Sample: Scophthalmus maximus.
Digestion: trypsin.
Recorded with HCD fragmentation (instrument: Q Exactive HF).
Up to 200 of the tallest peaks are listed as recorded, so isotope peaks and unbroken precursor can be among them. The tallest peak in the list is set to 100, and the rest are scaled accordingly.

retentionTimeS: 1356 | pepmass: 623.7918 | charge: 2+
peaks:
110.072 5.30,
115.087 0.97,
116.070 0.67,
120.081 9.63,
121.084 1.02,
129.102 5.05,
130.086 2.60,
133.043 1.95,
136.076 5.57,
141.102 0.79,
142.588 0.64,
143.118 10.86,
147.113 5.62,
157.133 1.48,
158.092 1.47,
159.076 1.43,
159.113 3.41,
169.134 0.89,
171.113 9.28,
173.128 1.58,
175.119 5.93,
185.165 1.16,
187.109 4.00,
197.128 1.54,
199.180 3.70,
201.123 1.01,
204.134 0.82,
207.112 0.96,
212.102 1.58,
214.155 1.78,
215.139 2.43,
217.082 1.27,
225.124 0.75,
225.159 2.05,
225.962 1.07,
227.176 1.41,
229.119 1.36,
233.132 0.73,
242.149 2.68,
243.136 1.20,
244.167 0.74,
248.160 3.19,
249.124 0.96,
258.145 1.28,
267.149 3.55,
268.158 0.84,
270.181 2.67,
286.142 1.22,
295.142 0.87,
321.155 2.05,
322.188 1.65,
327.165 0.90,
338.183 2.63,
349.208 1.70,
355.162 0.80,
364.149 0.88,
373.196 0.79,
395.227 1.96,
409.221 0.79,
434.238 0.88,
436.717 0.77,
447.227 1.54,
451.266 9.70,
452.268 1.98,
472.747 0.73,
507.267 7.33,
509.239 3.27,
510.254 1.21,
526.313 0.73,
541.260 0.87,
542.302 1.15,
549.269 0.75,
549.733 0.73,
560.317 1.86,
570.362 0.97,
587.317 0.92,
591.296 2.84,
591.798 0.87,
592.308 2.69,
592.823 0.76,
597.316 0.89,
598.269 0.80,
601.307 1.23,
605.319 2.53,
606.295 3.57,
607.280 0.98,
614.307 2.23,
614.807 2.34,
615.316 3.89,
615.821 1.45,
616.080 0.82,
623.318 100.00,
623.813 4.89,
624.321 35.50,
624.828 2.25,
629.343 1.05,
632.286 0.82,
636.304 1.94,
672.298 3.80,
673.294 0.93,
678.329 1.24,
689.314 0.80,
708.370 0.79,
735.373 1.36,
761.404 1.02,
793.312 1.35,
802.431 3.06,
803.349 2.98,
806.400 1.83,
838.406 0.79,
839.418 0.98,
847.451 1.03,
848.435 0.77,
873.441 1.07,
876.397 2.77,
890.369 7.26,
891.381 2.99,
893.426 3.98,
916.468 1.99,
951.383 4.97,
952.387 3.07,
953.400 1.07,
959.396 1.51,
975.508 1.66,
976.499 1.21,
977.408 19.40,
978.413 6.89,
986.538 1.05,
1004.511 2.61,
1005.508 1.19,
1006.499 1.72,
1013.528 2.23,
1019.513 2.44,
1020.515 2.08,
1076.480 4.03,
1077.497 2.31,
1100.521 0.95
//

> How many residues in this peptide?
Peptide length = 11 residues.

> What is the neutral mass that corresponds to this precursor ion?
1245.569 Da, which is the difference m/z − 1.00728 multiplied by 2.

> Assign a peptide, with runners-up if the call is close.
GLVSSMYC[+57.0215]TTK
Confidence: 99%

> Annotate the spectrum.
129.102: y1-H2O, 130.086: y1-NH3, 133.043: imm(C(cam)), 136.076: imm(Y), 143.118: a2, 147.113: y1, 171.113: b2, 248.160: y2, 270.181: b3, 349.208: y3, 509.239: y4, 672.298: y5, 803.349: y6, 890.369: y7, 959.396: y8-H2O, 977.408: y8, 978.413: y8 13C, 1076.480: y9